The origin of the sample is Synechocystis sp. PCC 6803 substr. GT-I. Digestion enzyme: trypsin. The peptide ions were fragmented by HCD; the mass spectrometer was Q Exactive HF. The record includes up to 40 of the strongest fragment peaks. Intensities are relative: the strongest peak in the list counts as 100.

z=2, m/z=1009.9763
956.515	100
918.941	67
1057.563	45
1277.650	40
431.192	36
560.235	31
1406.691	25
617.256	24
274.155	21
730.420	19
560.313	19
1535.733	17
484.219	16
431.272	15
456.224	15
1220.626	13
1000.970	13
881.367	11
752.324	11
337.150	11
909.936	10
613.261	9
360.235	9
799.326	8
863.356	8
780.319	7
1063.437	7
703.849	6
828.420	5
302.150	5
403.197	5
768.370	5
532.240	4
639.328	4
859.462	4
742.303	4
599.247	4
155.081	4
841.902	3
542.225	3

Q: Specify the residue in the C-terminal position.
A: Lysine [K].

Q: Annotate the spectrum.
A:
360.24  y3 +GRK
431.27  y4 +A
560.31  y5 +E
730.42  y7 +GI
859.46  y8 +E
956.52  y9 +P
1057.56  y10 +T
1220.63  y11 +Y
1277.65  y12 +G
639.33  y12²⁺
1406.69  y13 +E
703.85  y13²⁺
1535.73  y14 +E
768.37  y14²⁺
841.90  y15²⁺ +F
918.94  y17²⁺ +PG
337.15  b4
484.22  b5 +F
613.26  b6 +E
742.30  b7 +E
799.33  b8 +G
1063.44  b10 +YT
909.94  y17-H2O²⁺
155.08  a2
456.22  a5
1000.97  parent-H2O²⁺
302.15  internal PGF
431.19  internal PGFE
560.24  internal PGFEE
617.26  internal PGFEEG

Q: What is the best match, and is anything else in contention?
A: (pyro)-QAPGFEEGYTPEGIEAGRK [confident]

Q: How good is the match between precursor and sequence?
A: The theoretical m/z is 1009.9763, which gives an error of 0.0 ppm.

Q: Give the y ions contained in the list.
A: y3, y4, y5, y7, y8, y9, y10, y11, y12, y13, y14, y15 and y17.